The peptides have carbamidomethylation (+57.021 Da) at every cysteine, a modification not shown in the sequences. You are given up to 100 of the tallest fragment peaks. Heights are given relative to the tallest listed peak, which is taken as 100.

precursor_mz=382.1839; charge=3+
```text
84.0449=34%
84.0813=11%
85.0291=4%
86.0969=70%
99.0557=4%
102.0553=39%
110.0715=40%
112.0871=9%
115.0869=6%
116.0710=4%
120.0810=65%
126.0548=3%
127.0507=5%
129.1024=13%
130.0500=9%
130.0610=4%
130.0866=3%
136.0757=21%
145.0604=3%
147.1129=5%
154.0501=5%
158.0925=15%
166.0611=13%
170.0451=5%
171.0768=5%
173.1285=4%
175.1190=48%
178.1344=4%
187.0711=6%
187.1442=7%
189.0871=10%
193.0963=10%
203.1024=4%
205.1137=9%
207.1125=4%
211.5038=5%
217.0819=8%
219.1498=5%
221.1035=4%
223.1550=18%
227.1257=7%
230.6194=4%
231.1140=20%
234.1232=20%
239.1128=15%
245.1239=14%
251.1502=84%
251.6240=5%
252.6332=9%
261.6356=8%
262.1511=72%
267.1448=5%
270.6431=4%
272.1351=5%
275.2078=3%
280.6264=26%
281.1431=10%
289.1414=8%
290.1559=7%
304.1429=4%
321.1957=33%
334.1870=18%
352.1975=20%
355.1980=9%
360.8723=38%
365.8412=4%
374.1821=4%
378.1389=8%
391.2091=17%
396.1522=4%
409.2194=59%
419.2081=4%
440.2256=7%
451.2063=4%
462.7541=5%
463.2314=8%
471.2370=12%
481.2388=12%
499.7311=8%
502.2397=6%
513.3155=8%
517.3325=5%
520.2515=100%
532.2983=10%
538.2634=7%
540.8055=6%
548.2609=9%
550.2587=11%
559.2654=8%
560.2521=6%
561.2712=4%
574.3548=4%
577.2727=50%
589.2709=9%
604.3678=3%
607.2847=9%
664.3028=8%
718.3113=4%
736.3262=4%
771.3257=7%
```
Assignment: NEYLSEFSR, 75%
Neutral mass: 1143.530 Da
Annotation: imm. E-H2O = 84.0449, imm. L/I = 86.0969, imm. E = 102.0553, imm. R-NH3 = 112.0871, imm. F = 120.0810, imm. Y = 136.0757, y1-NH3 = 158.0925, y1 = 175.1190, y3²⁺ = 205.1137, y2-NH3 = 245.1239, y2 = 262.1511, y5-H2O²⁺ = 304.1429, y3-H2O = 391.2091, y3 = 409.2194, y4-H2O = 520.2515, y4 = 538.2634, y5-H2O = 607.2847, b6-H2O = 718.3113

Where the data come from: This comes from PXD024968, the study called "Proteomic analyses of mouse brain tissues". organism=Mus musculus. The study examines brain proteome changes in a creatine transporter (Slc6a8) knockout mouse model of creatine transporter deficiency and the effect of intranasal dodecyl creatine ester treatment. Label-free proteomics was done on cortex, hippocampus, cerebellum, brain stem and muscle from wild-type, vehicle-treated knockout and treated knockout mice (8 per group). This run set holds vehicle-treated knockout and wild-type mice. The proteins had been digested by trypsin. Recorded with HCD fragmentation (instrument: Q Exactive HF).